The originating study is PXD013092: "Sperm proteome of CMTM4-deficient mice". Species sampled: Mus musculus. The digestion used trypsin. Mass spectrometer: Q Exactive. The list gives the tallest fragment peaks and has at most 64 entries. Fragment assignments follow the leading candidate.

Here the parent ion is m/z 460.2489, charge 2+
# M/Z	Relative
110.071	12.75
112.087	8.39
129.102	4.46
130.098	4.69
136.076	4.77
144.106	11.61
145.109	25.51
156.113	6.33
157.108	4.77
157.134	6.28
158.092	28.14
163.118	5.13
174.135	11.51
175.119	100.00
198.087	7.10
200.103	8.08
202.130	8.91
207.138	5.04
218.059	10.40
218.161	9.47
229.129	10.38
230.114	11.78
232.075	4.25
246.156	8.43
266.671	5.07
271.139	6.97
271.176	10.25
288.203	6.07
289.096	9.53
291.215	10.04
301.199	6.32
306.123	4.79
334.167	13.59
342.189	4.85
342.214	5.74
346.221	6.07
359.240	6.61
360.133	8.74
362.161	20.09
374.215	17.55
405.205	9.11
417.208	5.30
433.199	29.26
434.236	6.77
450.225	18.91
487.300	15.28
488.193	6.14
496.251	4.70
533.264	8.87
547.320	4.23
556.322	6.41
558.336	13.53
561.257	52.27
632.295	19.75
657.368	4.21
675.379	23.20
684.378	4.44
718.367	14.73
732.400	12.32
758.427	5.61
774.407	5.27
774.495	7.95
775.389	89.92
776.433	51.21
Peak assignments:
175.119 → y1
288.203 → y2
359.240 → y3
487.300 → y4
558.336 → y5
718.367 → y6
202.130 → b1
362.161 → b2
433.199 → b3
561.257 → b4
632.295 → b5
157.108 → y1-H2O
158.092 → y1-NH3
271.176 → y2-NH3
342.214 → y3-NH3
174.135 → a1
334.167 → a2
405.205 → a3
533.264 → a4
200.103 → internal AQ
232.075 → internal C[+57.0215]A
271.139 → internal AQA
360.133 → internal C[+57.0215]AQ
112.087 → immonium R-NH3
145.109 → cleaved tag
What it could be:
- [+144.1021]-GC[+57.0215]AQALR | 99%
Modifications: an iTRAQ 4-plex tag on the N-terminus and carbamidomethylation on C2
Precursor error: +0.6 ppm
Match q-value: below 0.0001
Residues the ladder does not order: none